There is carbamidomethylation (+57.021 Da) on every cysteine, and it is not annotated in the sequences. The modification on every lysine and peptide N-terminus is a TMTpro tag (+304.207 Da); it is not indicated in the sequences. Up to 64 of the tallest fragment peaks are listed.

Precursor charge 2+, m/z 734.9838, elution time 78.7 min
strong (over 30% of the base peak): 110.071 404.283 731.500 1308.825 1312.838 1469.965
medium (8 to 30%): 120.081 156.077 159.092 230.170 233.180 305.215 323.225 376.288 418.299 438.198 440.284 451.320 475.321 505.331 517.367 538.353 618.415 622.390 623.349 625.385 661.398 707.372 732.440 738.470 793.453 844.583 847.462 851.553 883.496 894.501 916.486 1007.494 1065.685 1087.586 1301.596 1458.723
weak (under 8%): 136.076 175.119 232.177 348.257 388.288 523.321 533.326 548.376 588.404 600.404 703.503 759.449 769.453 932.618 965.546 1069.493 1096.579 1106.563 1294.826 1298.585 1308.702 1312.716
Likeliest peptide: VTLLLSSK, near certain
Monoisotopic mass: 1467.9522 Da | Cleavages seen: 7 of 7 | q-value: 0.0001 | Measured neutral mass: 1467.953 Da
What each peak is: 451.320 (y_1 +K); 538.353 (y_2 +S); 625.385 (y_3 +S); 738.470 (y_4 +L); 851.553 (y_5 +L); 1065.685 (y_7 +TL); 404.283 (b_1 +V); 505.331 (b_2 +T); 618.415 (b_3 +L); 731.500 (b_4 +L); 844.583 (b_5 +L); 600.404 (b_3-H2O); 376.288 (a_1); 703.503 (a_4); 305.215 (tag ion)

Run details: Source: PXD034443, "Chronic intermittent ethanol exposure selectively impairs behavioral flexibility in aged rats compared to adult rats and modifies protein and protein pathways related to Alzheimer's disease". Source species: Rattus norvegicus. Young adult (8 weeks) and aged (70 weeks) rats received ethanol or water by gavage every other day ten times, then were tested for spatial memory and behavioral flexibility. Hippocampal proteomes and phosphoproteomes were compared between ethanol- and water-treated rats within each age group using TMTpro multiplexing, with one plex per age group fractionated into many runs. The proteins underwent trypsin digestion. The instrument used was Q Exactive HF.